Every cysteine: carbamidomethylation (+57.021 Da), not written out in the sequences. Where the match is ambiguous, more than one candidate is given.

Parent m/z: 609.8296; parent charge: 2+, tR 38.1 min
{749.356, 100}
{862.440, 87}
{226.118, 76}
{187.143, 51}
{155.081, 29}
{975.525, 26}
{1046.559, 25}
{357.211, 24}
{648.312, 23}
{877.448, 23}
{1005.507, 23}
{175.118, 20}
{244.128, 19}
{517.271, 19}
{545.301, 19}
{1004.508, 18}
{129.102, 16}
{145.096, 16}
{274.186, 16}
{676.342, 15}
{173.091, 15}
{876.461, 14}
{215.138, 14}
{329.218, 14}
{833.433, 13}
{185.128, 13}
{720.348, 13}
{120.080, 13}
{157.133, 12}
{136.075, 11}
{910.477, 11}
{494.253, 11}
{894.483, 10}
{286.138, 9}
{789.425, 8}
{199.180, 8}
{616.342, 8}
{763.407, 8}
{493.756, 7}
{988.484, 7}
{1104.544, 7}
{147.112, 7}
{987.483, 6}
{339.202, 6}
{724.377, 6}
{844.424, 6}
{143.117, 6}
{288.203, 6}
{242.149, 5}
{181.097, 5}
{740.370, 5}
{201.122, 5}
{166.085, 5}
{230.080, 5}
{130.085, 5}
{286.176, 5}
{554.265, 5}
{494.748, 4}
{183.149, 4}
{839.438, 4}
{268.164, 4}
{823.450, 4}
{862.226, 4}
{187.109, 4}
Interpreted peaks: y1 +R (175.118); y2 +V (274.186); y4 +NE (517.271); y5 +M (648.312); y6 +T (749.356); y7 +L (862.440); y8 +L (975.525); y9 +A (1046.559); b2 +AT (173.091); b3 +A (244.128); b4 +L (357.211); y7-18 (844.424); b2-18 (155.081); b3-18 (226.118); b4-18 (339.202); a2 (145.096); a4 (329.218); int. AL-28 (157.133); int. AL (185.128); int. LT-28 (187.143); int. LT (215.138); int. TAL-18 (268.164); int. TAL (286.176)
Matches:
1. ATALLTMNEVR: 99%
Formula: C51H91N15O17S; Precursor mass error: +0.7 ppm; Matched intensity: 63%; Backbone bonds with an ion: 8 of 10; Protein match: peptidylprolyl isomerase (fkb-6, O45418); Protein positions: 344-354

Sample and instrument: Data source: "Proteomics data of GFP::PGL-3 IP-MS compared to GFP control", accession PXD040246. Sampled organism(s): Caenorhabditis elegans. Conditions of this sample: material: embryos; treatment: heat stress (26 °C); extract: GFP-Trap immunoprecipitation. Peptides were generated by digestion with trypsin. Which instrument and fragmentation? Orbitrap Exploris 480 and HCD.